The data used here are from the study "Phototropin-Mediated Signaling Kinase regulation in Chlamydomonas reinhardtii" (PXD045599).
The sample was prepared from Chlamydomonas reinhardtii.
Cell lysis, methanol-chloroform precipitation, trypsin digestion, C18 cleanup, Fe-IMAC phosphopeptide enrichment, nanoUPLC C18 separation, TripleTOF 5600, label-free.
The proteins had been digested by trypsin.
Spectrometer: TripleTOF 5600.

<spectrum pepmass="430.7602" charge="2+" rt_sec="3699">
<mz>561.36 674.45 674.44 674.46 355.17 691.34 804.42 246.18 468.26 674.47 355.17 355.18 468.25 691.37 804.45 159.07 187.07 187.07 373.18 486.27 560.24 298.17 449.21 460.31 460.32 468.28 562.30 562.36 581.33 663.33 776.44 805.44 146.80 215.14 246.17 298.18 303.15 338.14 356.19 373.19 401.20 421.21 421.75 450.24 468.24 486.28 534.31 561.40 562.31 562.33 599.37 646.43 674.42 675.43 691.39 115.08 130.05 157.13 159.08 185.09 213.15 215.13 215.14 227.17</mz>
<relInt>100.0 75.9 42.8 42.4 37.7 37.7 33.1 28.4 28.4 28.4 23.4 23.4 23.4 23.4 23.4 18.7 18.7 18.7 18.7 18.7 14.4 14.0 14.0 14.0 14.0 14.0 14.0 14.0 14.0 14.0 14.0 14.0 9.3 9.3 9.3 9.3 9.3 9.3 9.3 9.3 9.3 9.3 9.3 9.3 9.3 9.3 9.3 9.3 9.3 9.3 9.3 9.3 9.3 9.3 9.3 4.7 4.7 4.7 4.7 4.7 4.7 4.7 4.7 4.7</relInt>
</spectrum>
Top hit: DALTTLVK 0.90
PTMs: none; Chemical formula: C38H69N9O13; Monoisotopic mass: 859.5015 Da; Backbone bonds with an ion: 4 of 7; Neutral mass: 859.506 Da; Residues the ladder does not order: D1-A2, T5-L6, V7-K8
Identified fragments: y5 = 561.36, y6 = 674.44, y2 = 246.18, b2 = 187.07, y4 = 460.31, b4 = 401.20, prec-18(2+) = 421.75